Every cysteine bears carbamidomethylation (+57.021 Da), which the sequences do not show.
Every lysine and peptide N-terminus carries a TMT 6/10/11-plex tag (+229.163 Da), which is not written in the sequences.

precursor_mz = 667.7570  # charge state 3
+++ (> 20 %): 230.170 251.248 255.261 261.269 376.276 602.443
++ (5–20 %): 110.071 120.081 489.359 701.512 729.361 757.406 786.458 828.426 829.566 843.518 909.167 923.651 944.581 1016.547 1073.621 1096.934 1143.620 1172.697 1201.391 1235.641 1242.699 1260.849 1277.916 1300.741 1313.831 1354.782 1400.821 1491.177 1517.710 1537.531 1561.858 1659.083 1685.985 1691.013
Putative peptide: LEKDEVQVLLK
Reliability: high
Modifications: only the fixed ones; Matched intensity: 26%; Bonds covered: 7 of 10; Order taken from the database: L1-D4
Identified fragments: 376.276 (y1 +K), 489.359 (y2 +L), 602.443 (y3 +L), 701.512 (y4 +V), 944.581 (b4), 1073.621 (b5 +E), 1172.697 (b6 +V), 1300.741 (b7 +Q), 230.170 (intact tag)

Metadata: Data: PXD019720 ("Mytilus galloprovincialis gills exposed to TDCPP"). Sample origin: Mytilus galloprovincialis. Sample conditions: run type: fraction series; material: gills; mixed conditions: control, solvent control (acetone) and TDCPP 10 µg/L at 7 and 28 days; extract: high pH reversed-phase peptide fraction; fraction: fraction 5. Proteolysis: trypsin. Run on LTQ Orbitrap Elite.